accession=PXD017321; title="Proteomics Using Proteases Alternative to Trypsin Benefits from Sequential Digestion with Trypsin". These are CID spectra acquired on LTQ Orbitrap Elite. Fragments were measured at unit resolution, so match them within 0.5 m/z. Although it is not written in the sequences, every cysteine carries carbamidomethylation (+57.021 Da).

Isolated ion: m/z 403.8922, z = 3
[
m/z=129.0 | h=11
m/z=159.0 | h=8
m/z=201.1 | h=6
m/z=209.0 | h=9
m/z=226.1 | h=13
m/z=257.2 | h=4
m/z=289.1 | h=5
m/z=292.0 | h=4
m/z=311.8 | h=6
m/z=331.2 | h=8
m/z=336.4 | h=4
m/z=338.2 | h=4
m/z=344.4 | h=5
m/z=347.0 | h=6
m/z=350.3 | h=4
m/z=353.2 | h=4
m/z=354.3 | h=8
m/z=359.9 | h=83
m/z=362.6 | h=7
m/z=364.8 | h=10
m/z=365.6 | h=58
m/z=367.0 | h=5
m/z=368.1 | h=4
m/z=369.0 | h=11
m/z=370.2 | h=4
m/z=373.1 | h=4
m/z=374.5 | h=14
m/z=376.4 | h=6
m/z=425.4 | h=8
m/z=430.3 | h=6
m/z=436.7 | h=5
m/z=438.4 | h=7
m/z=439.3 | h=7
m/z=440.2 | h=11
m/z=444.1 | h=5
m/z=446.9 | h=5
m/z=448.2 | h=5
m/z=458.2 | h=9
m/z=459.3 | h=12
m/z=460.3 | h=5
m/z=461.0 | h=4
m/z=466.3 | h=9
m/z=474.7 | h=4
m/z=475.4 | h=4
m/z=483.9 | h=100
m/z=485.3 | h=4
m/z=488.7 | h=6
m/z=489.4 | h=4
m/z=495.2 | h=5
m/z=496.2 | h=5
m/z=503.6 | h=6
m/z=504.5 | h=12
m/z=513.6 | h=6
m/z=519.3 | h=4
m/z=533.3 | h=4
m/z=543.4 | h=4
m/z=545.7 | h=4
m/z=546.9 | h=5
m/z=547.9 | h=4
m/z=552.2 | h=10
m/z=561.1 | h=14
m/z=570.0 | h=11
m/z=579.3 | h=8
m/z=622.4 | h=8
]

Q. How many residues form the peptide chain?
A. Peptide length = 10 residues.

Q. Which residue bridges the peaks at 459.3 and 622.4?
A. Observed difference: 163.1. Matching residue: tyrosine (Y). Residue mass: 163.1.

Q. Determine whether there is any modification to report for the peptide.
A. No.

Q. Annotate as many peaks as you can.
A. 159.0 (imm W), 226.1 (b2-H2O), 331.2 (y3 or b3), 365.6 (y9 3+), 374.5 (b9 3+), 440.2 (y7 2+ or b7 2+), 459.3 (y4), 483.9 (y8 2+), 504.5 (b8 2+), 561.1 (b9 2+), 622.4 (y5)

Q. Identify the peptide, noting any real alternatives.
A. DKSAWYKKIA, probability 99%

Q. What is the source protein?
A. Protein phosphatase 2C homolog 3 (ptc3, Q09173), residues 293 to 302.

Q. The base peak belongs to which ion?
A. Identity of m/z 483.9: y8 2+ - the last 8 residues (SAWYKKIA), charge 2+.

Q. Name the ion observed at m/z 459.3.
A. The identity of the m/z 459.3 peak is y4: the last 4 residues (KKIA), charge 1+.

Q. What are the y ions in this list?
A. y4, y5, y8 and y9.